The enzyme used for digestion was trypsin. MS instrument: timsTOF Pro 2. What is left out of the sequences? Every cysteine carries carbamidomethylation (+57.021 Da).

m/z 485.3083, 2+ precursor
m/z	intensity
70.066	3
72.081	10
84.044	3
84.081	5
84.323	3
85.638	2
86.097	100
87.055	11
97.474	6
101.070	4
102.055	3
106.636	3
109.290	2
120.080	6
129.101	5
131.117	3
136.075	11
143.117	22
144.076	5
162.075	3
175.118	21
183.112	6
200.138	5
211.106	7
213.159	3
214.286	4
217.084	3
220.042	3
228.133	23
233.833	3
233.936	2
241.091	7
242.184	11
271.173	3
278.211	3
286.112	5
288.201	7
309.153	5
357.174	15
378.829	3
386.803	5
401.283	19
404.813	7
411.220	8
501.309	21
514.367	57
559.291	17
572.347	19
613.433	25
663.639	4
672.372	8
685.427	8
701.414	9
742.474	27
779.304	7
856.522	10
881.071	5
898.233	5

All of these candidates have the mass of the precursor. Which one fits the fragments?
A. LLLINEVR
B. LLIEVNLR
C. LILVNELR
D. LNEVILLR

Final answer: D, LNEVILLR.

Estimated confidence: highly likely
Identified fragments:
  86.10 imm L/I
  514.37 y(4)
  742.47 y(6)
  613.43 y(5)
  228.13 b(2)
  175.12 y(1)
  401.28 y(3)
  357.17 b(3)
  87.06 imm N
  856.52 y(7)
  72.08 imm V
  211.11 b(2)-NH3
  288.20 y(2)
  200.14 a(2)
  84.04 imm E-H2O
  271.17 y(2)-NH3
  102.06 imm E
  213.16 int VI